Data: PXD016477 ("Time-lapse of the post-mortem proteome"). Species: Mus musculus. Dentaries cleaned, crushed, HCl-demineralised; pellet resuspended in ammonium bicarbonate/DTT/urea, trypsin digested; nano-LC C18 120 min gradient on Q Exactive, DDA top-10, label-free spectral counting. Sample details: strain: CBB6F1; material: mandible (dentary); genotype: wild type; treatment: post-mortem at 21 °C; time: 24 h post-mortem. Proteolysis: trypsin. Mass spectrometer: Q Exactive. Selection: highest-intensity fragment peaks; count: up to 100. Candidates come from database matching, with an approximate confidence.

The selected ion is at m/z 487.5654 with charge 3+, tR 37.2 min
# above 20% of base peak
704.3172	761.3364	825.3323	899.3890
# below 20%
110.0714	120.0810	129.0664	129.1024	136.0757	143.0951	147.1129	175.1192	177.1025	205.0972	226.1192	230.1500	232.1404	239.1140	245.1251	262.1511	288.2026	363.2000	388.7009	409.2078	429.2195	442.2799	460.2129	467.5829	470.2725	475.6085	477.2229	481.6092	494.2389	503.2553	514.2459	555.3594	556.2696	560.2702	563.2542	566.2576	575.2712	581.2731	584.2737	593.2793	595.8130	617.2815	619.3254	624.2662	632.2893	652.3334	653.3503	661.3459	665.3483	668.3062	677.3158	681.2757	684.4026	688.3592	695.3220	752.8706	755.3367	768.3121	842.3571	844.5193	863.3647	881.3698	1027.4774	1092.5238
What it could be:
#1 AGFGTKGSSSSMTSR (confident, 99%)
Modified residues: none
Molecular formula: C58H97N19O23S
Precursor error: +1.3 ppm
Bonds covered: 13 of 14
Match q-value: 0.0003
Protein's organism: Mus musculus
Order not shown by the fragments: G4-T5
Ion assignments: 175.1192 = y1+; 262.1511 = y2+; 363.2000 = y3+; 494.2389 = y4+; 581.2731 = y5+; 668.3062 = y6+; 755.3367 = y7+; 842.3571 = y8+; 899.3890 = y9+; 1027.4774 = y10+; 514.2459 = y10++; 593.2793 = y12++; 695.3220 = y14++; 129.0664 = b2+; 619.3254 = b7+; 245.1251 = y2-NH3+; 239.1140 = y4-NH3++; 563.2542 = y5-H2O+; 825.3323 = y8-NH3+; 881.3698 = y9-H2O+; 584.2737 = y12-H2O++; 177.1025 = int(GF-CO); 205.0972 = int(GF); 230.1500 = int(TK); 120.0810 = F immonium